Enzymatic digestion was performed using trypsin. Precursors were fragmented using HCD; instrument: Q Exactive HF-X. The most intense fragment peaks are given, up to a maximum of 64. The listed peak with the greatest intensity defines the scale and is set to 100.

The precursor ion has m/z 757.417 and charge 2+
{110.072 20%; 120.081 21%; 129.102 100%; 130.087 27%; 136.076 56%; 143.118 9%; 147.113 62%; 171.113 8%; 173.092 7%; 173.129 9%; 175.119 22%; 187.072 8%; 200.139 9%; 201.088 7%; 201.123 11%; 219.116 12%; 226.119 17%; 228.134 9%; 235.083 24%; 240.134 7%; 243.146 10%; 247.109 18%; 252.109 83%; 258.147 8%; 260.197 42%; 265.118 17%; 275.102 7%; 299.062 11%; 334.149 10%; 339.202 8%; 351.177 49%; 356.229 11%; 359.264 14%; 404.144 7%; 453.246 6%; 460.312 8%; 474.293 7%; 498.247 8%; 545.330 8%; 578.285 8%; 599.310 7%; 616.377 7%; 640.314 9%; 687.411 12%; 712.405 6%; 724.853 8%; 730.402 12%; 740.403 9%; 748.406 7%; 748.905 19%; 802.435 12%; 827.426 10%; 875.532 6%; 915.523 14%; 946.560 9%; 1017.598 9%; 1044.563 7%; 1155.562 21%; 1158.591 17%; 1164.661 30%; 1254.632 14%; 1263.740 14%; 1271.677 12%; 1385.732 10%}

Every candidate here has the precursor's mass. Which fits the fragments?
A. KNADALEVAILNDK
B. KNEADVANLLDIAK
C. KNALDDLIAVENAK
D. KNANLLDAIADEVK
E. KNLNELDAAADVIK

KNLNELDAAADVIK, labeled E. Matched b and y fragment ions: 4 for A, 4 for B, 4 for C, 4 for D and 21 for E.

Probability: 0.99
Annotation: 129.102 -> y1-H2O; 130.087 -> y1-NH3; 147.113 -> y1; 226.119 -> b2-NH3; 243.146 -> b2; 260.197 -> y2; 339.202 -> b3-NH3; 356.229 -> b3; 359.264 -> y3; 453.246 -> b4-NH3; 474.293 -> y4; 545.330 -> y5; 578.285 -> b11^2; 599.310 -> b5; 616.377 -> y6; 687.411 -> y7; 712.405 -> b6; 748.406 -> precursor-H2O^2; 748.905 -> precursor-NH3^2; 802.435 -> y8; 827.426 -> b7; 915.523 -> y9; 1044.563 -> y10; 1155.562 -> b11; 1158.591 -> y11; 1254.632 -> b12; 1271.677 -> y12; 1385.732 -> y13